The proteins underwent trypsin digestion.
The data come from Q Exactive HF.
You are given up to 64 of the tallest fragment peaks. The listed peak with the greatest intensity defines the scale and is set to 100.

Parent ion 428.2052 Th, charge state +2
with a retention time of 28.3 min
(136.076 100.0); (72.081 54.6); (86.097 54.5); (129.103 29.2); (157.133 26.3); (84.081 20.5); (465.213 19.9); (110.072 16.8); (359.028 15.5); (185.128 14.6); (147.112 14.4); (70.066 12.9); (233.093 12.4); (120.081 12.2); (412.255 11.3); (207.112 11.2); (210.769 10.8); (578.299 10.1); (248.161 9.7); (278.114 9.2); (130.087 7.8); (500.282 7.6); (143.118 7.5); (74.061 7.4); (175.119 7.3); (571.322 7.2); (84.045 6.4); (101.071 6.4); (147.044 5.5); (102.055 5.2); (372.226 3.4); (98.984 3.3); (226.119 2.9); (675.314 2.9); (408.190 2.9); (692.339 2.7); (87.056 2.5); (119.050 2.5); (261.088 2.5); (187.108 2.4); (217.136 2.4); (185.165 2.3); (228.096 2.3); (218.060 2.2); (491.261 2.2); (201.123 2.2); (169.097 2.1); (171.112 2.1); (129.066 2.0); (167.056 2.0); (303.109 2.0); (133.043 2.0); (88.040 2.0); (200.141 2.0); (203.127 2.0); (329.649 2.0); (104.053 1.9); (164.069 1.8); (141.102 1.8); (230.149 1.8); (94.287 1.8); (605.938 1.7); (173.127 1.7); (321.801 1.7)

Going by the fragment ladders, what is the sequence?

The neutral mass of the precursor (m/z 428.2052, 2+) is 854.396 Da.

Beginning at water plus a proton (19.018), read the y ions from the C-terminus:
y1 147.112: +128.094 = K
y2 248.161: +101.049 = T
y3 408.190: +160.029 = C(+57.02)
y4 465.213: +57.023 = G
y5 578.299: +113.086 = L/I
y6 692.339: +114.040 = N
End of the y ladder to MH+: 163.06 = Y

The peptide comes out as YNIGC(cam)TK, calculated mass 854.396 Da. The mass differences alone cannot distinguish L from I.

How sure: near certain
Fragment ions: {"imm T": 74.061, "imm K-17": 84.081, "imm L/I": 86.097, "imm N": 87.056, "y1-18": 129.103, "y1-17": 130.087, "imm C(cam)": 133.043, "imm Y": 136.076, "y1": 147.112, "y2-18": 230.149, "y2": 248.161, "b2-17": 261.088, "b2": 278.114, "y3": 408.190, "y4": 465.213, "y5": 578.299, "y6-17": 675.314, "y6": 692.339}